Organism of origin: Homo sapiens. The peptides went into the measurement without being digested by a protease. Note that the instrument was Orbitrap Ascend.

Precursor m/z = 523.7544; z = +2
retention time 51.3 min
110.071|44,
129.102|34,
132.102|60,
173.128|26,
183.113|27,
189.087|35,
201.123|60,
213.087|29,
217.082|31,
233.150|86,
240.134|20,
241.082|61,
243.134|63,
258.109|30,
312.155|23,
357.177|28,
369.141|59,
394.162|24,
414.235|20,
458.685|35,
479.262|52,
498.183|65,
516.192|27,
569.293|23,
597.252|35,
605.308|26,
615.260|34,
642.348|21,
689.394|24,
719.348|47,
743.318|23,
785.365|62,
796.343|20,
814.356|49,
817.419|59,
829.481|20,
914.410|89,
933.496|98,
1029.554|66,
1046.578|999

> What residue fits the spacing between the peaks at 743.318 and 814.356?
They sit 71.038 apart, and that matches alanine (A) (residue mass 71.037).

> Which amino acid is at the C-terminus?
Leucine or isoleucine, written L/I.

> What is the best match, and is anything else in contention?
#1 EEQEVQATL - 0.99

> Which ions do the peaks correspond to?
y1 (132.102), y2 (233.150), b2-H2O (241.082), int. QEV (357.177), b3-H2O (369.141), y4-H2O (414.235), b4-H2O (498.183), b4 (516.192), b5-H2O (597.252), b5 (615.260), y6-H2O (642.348), b6 (743.318), b7-H2O (796.343), b7 (814.356)

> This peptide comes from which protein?
ATP-dependent RNA helicase A (DHX9, Q08211), residues 153 to 161.

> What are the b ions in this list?
b4, b5, b6 and b7.